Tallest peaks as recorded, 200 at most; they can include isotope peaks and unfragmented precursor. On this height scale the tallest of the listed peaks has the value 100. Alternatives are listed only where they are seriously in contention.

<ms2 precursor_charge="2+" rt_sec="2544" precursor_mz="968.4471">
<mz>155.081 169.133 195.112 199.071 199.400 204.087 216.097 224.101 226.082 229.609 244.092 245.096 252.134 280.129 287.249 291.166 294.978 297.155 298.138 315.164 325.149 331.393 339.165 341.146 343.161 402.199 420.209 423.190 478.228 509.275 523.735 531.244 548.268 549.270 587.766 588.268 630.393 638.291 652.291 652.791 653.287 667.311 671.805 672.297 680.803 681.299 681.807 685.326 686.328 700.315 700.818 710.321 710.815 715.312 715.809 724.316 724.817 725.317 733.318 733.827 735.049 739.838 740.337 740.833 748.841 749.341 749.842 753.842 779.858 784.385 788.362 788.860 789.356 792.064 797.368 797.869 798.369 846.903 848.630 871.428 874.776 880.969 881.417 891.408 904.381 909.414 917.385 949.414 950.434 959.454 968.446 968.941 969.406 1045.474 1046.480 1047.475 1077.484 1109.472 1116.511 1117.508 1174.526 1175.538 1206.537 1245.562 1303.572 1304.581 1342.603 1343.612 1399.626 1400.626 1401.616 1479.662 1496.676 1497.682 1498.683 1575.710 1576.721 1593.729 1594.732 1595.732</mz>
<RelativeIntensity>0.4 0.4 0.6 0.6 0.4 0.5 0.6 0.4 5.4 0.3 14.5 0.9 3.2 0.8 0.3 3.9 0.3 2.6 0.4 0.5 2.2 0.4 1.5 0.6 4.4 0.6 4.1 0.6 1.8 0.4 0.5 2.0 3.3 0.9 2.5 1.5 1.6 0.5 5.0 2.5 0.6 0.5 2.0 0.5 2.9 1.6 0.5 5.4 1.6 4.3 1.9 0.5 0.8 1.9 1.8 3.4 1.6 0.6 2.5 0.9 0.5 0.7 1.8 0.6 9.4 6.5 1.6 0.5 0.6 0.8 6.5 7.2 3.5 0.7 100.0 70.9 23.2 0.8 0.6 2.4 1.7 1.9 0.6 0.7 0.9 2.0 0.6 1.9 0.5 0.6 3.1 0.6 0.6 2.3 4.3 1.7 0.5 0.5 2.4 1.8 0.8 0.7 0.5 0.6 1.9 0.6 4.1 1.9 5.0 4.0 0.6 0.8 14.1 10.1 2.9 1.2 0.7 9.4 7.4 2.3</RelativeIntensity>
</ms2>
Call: ENVPPGPEAC(pam)SVHQEGSK (0.75)
Neutral mass: 1934.880 Da
Annotation: int PG 155.081 | int PP 195.112 | a2 216.097 | b2-H2O 226.082 | b2 244.092 | b2+i 245.096 | int PPG 252.134 | int PEA-H2O 280.129 | y3 291.166 | int PEA 298.138 | a3 315.164 | b3-H2O 325.149 | b3 343.161 | y4-H2O 402.199 | y4 420.209 | b4-NH3 423.190 | int PPGPE 478.228 | y5-NH3 531.244 | y5 548.268 | int PPGPEA 549.270 | y6-H2O 667.311 | y12²⁺ 671.805 | y6 685.326 | y6+i 686.328 | y13²⁺ 700.315 | y13²⁺+i 700.818 | y14-H2O²⁺ 739.838 | y14²⁺ 748.841 | y14²⁺+i 749.341 | y14²⁺+2i 749.842 | y15-H2O²⁺ 788.362 | y15-NH3²⁺ 788.860 | y15-NH3²⁺+i 789.356 | y15²⁺ 797.368 | y15²⁺+i 797.869 | y15²⁺+2i 798.369 | y16²⁺ 846.903 | y8 871.428 | parent²⁺ 968.446 | parent²⁺+i 968.941 | y9 1045.474 | y10 1116.511 | y10+i 1117.508 | y11 1245.562 | y12 1342.603 | y12+i 1343.612 | y13 1399.626 | y13+i 1400.626 | y14-NH3 1479.662 | y14 1496.676 | y14+i 1497.682 | y14+2i 1498.683 | y15-H2O 1575.710 | y15-H2O+i 1576.721 | y15 1593.729 | y15+i 1594.732 | y15+2i 1595.732

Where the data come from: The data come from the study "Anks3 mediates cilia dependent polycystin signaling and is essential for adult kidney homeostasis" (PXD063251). The sample analysed here came from Mus musculus. Sample details: strain: Pkd1 flox/flox; Pax8rtTA; TetOCre; material: primary kidney cell culture; extract: anti-Anks3 immunoprecipitate, 75 kDa gel band. The peptides come from proteins digested with trypsin. Acquisition was done on Q Exactive Plus.